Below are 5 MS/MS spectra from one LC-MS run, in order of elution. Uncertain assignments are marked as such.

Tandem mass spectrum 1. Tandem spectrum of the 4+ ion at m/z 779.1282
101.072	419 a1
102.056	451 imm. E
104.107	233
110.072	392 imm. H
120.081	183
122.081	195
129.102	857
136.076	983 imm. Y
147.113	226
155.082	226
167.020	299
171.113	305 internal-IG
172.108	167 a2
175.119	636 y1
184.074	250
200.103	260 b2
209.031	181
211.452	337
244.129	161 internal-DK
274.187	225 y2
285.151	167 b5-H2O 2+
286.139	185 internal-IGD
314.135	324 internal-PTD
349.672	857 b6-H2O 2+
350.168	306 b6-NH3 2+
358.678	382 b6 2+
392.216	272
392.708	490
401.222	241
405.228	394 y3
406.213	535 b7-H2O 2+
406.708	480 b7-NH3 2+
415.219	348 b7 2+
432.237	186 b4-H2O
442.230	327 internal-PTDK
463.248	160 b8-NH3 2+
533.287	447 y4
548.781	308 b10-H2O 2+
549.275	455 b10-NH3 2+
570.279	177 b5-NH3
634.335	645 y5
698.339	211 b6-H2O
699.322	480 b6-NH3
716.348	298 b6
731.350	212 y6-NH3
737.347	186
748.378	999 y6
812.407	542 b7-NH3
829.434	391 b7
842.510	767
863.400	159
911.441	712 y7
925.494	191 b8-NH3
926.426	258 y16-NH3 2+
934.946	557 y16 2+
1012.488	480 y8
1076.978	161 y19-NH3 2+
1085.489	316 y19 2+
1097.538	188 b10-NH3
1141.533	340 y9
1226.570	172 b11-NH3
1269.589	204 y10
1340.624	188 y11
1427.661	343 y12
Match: QAIHHEIIGDEPTDKSAQETYNTQMVR picked at isotope +2
Confidence: confident, 99%

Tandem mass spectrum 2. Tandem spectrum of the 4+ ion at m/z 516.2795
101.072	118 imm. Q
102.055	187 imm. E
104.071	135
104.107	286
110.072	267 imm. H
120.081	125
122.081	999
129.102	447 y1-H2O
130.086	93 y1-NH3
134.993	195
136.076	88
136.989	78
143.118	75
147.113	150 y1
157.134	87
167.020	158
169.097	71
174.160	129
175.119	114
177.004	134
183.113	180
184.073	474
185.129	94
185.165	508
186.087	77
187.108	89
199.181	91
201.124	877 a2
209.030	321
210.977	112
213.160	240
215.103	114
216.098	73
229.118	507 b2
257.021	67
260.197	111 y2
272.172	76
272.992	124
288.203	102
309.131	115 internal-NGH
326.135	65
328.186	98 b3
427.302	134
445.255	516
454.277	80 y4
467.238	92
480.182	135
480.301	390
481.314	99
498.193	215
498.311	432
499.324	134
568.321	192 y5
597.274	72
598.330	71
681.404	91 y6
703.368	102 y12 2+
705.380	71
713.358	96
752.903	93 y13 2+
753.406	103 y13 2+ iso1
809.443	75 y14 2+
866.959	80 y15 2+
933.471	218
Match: VEVDLVNRDPNQLNGHLK picked at isotope +2
Confidence: confident, 99%

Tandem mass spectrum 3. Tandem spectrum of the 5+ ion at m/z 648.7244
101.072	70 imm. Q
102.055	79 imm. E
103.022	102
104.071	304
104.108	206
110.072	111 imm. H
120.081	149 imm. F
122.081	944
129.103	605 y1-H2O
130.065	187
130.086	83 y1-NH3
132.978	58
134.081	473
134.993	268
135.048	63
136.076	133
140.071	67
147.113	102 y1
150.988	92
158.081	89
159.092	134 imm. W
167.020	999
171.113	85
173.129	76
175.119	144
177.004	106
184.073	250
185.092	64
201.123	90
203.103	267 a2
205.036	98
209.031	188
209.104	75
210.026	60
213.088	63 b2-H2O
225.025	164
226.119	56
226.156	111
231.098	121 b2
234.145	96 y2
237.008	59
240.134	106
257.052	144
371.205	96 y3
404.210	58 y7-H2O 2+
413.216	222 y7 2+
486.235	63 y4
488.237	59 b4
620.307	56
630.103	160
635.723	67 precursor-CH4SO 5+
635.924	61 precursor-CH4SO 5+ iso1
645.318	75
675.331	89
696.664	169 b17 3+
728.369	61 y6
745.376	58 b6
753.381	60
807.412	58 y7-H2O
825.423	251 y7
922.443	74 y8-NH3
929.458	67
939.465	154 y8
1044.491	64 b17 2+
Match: TEKEEKPDEAPKPQFWM[Oxidation]VINPNKDHSK picked at isotope +1
Confidence: likely, 65%
Competing matches: TEKEEKPDEAPKP[Oxidation]QFWMVINPNKDHSK picked at isotope +1, unlikely, 5%; TEKEEKPDEAP[Oxidation]KPQFWMVINPNKDHSK picked at isotope +1, unlikely, 5%; TEKEEKP[Oxidation]DEAPKPQFWMVINPNKDHSK picked at isotope +1, unlikely, 5%
Protein's organism: Macrostomum lignano

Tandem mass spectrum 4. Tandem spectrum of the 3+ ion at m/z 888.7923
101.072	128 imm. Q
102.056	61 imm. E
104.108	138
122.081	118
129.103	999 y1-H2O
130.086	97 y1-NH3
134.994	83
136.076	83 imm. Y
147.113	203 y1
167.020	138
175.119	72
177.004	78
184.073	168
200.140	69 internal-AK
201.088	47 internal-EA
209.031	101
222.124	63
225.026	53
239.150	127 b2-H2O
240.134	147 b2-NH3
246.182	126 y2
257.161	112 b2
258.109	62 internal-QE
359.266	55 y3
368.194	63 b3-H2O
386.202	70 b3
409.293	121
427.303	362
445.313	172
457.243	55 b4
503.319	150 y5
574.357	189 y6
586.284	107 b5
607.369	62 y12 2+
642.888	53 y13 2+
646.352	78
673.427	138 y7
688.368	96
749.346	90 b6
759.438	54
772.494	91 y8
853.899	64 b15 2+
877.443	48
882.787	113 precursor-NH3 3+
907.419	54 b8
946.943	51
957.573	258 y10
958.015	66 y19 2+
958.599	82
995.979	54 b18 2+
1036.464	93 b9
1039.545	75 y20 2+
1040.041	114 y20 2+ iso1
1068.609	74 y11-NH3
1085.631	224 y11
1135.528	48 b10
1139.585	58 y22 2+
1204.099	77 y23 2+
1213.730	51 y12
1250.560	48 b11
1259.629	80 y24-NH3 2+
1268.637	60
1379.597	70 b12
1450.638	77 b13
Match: KQEAEYGTEVDEAKQGQVVAGSLVK picked at isotope +1
Confidence: confident, 99%

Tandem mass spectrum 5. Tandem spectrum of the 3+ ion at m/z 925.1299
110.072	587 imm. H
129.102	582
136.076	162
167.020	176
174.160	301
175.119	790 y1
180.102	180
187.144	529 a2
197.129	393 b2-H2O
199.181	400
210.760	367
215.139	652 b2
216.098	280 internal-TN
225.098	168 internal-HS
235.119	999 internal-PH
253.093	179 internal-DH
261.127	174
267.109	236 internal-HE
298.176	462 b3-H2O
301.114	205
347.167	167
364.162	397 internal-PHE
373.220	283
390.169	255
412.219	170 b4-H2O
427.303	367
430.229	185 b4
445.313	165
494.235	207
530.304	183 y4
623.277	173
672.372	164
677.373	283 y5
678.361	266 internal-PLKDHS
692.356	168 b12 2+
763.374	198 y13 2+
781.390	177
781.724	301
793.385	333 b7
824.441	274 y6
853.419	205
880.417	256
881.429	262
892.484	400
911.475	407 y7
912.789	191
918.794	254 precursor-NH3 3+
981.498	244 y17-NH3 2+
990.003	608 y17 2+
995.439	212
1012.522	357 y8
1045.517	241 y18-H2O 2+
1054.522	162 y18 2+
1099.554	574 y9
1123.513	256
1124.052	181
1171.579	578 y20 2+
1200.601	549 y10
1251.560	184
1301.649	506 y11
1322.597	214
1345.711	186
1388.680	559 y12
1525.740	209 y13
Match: ITTNPHEPLKDHSTTSTSFFNLQR picked at isotope +2
Confidence: confident, 99%

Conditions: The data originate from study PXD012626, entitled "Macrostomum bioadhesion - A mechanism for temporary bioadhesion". The sample comes from Macrostomum lignano. Recorded for this sample: strain: DV1. Digestion enzyme: trypsin. Tandem mass spectra were obtained on Q Exactive by means of HCD fragmentation.